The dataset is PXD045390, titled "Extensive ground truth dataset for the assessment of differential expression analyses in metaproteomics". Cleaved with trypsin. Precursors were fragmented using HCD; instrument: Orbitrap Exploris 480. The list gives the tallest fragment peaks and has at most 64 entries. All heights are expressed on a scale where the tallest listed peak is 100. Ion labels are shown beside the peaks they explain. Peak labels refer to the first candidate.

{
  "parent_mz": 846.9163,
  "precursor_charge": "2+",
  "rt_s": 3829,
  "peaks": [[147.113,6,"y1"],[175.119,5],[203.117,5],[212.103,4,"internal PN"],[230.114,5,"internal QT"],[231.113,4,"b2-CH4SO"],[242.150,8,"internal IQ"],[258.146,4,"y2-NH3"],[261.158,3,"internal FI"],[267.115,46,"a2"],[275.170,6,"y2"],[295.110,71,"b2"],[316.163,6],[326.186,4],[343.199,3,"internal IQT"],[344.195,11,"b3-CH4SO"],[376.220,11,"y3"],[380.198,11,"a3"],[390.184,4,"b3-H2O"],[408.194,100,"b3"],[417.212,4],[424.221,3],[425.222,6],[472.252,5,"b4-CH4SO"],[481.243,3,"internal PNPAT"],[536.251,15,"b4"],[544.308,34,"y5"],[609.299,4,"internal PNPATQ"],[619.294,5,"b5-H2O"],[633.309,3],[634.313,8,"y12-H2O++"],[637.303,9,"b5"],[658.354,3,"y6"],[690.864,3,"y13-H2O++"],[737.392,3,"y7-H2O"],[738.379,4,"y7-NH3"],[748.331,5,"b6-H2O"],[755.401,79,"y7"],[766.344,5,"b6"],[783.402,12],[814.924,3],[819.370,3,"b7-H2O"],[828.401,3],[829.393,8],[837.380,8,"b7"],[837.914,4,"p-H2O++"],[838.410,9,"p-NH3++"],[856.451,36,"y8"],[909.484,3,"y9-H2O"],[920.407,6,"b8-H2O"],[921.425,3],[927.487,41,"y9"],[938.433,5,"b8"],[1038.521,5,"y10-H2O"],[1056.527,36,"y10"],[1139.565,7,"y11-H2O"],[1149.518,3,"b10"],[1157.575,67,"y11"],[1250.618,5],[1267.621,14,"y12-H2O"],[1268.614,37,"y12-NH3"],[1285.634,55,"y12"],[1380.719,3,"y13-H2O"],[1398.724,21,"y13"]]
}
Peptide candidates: {"M[Oxidation]FIQTEATPNPATQK": "near certain, 99%"}
Modified residues: oxidation on M1 | Molecular formula: C73H117N19O25S | Monoisotopic mass: 1691.8189 Da | Matched intensity: 92% | Cleavages seen: 12 of 14 | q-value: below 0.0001 | Neutral mass: 1691.818 Da